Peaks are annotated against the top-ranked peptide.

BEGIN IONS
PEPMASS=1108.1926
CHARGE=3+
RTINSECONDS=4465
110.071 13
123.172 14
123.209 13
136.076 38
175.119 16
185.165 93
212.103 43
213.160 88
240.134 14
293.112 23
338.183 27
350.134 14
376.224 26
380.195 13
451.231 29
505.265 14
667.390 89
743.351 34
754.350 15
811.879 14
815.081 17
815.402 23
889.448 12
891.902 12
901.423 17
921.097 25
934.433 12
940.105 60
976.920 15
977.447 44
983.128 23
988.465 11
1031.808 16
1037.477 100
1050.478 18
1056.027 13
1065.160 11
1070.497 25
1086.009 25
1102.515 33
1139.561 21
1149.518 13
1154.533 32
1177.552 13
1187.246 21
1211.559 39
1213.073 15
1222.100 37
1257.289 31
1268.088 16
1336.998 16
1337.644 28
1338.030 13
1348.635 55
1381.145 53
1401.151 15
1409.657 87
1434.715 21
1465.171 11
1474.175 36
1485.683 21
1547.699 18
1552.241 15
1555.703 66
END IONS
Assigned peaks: immonium H (110.071), immonium Y (136.076), y1+ (175.119), a2+ (185.165), b2+ (213.160), YE internal (293.112), y2+ (338.183), YEG internal (350.134), b3+ (376.224), b4+ (505.265), y11++ (743.351), y5+ (754.350), y12++ (811.879), y13++ (891.902), y6+ (901.423), y25+++ (1037.477), y16++ (1050.478), y26+++ (1070.497), y17++ (1086.009), prec-NH3+++ (1102.515), y18++ (1154.533), y8+ (1177.552), b21++ (1211.559), y20++ (1268.088), y10+ (1348.635), y22++ (1381.145), y23-NH3++ (1401.151), y23++ (1409.657), y24-H2O++ (1465.171), y24++ (1474.175), y11+ (1485.683), y25++ (1555.703)
What it could be: {"IVYEGPELNHAFGLC(cam)HHGNYLFWTEYR": "high"}
PTMs: carbamidomethylation on C15
Chemical formula: C155H212N40O41S
Precursor error: +3.2 ppm
Backbone bonds with an ion: 18 of 26
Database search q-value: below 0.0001
Measured neutral mass: 3321.556 Da

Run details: Organism of origin: Mus musculus. Sample conditions: material: primary myoblasts; genotype: floxed control (Tnf flox); time: 2 days differentiation; extract: cytoplasmic protein fraction. Cleaved with trypsin. The spectra come from Orbitrap Exploris 480, and fragmentation was by HCD.